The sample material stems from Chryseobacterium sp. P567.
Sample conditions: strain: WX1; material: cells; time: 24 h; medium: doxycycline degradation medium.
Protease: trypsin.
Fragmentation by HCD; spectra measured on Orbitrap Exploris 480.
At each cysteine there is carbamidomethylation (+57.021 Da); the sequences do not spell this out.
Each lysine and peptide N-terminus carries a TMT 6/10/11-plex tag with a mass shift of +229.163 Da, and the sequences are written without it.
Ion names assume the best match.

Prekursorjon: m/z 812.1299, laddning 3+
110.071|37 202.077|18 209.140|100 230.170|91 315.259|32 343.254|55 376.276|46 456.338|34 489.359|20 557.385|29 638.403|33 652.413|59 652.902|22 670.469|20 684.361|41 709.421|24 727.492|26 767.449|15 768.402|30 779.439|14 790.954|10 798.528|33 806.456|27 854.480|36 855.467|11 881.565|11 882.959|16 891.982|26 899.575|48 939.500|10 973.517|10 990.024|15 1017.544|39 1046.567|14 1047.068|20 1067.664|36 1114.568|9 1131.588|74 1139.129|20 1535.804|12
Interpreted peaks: 110.07 is H immonium, 230.17 is intact tag, 315.26 is a1+, 343.25 is b1+, 456.34 is b2+, 557.39 is b3+, 670.47 is b4+, 684.36 is y9++, 727.49 is b5+, 768.40 is y11++, 798.53 is b6+, 806.46 is precursor-NH3+++, 881.57 is b7-H2O+, 882.96 is y14++, 899.58 is b7+, 939.50 is y15++, 990.02 is y16++, 1046.57 is y17++, 1047.07 is y17++ M+1, 1067.66 is b9+, 1535.80 is y11+
Interpretation: ILTLGATPAHNYSDYLKV [0.90]
PTMs: only the fixed ones
Formula: C107[13C]8H182N24[15N]2O31
Monoisotopic mass: 2433.3673 Da
Error: +0.2 ppm
Share of listed intensity explained: 52%
Bonds covered: 8 of 17
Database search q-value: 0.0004
Measured neutral mass: 2433.368 Da